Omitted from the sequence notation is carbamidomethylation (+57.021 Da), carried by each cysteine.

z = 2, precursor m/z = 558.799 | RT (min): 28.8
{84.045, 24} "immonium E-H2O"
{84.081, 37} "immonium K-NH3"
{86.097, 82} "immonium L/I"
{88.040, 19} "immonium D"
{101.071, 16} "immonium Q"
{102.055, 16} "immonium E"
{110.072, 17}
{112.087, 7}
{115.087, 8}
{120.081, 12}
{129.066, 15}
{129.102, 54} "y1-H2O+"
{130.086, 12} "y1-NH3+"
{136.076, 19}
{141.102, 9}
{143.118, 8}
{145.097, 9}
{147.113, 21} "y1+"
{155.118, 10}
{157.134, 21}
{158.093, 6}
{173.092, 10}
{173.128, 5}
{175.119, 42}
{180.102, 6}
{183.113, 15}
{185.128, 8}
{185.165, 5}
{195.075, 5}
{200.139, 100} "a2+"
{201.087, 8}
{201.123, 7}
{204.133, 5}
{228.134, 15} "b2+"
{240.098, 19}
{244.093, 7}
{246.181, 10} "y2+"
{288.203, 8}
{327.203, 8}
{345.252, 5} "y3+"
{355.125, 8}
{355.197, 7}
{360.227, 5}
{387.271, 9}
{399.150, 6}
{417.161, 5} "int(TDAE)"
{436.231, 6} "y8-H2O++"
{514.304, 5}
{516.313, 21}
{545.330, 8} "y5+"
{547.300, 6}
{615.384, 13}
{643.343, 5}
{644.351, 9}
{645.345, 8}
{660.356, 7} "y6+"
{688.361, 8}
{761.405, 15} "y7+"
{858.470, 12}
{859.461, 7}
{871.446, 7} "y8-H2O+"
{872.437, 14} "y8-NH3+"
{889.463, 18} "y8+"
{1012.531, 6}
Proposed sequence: NIQTDAEVVK (secure)
PTMs: none
Molecular formula: C47H81N13O18
Intensity explained: 53%
Bonds covered: 7 of 9
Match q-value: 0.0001
Protein: Uncharacterized protein (Moth_1746, Q2RHP2)
Measured neutral mass: 1115.583 Da
Order not fixed by the main ion series: N1-I2, A6-E7

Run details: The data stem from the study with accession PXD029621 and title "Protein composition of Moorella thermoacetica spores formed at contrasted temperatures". This sample is of Moorella thermoacetica ATCC 39073 origin. The proteins had been digested by trypsin. Acquisition: HCD on Exactive Plus.